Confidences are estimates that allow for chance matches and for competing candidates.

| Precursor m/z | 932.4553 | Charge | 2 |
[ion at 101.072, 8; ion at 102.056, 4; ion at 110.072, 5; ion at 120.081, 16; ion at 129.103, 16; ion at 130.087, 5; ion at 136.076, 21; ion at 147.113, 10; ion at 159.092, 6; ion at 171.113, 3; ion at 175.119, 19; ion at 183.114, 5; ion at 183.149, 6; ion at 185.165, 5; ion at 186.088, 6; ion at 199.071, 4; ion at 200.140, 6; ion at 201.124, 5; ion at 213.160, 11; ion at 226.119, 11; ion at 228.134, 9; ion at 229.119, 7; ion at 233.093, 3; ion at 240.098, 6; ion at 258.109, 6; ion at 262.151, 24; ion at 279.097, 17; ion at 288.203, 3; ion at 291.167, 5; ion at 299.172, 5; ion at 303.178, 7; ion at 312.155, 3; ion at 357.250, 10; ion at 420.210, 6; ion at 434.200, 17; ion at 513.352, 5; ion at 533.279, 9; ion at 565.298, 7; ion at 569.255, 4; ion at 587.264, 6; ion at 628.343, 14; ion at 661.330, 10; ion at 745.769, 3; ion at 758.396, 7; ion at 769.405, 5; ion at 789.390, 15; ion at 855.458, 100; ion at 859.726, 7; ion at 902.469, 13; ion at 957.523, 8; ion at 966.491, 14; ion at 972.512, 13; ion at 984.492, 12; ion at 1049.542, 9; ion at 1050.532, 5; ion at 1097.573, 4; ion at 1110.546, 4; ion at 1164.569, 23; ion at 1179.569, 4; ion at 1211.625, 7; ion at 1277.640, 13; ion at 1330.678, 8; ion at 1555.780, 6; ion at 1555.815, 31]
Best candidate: LSEQEIDFLQQVGDSR [very high, 99%]
Calculated mass: 1862.9010 Da; Intensity explained: 29%; Bond coverage: 10 of 15; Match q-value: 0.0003; Organism: Trypanosoma brucei; Observed mass: 1862.896 Da
Fragment matches: 101.072 = imm Q | 102.056 = imm E | 120.081 = imm F | 175.119 = y1 | 183.114 = b2-H2O | 201.124 = b2 | 262.151 = y2 | 312.155 = b3-H2O | 434.200 = y4 | 569.255 = b5-H2O | 587.264 = b5 | 661.330 = y6 | 789.390 = y7 | 902.469 = y8 | 1049.542 = y9 | 1164.569 = y10 | 1277.640 = y11

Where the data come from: Taxonomy: Trypanosoma brucei. The sample: material: cells; time: bloodstream form. Peptides were generated by digestion with trypsin. The mass spectrometer used for acquisition was Q Exactive. Processing: isotope clusters collapsed and converted to charge 1; other peaks left as measured.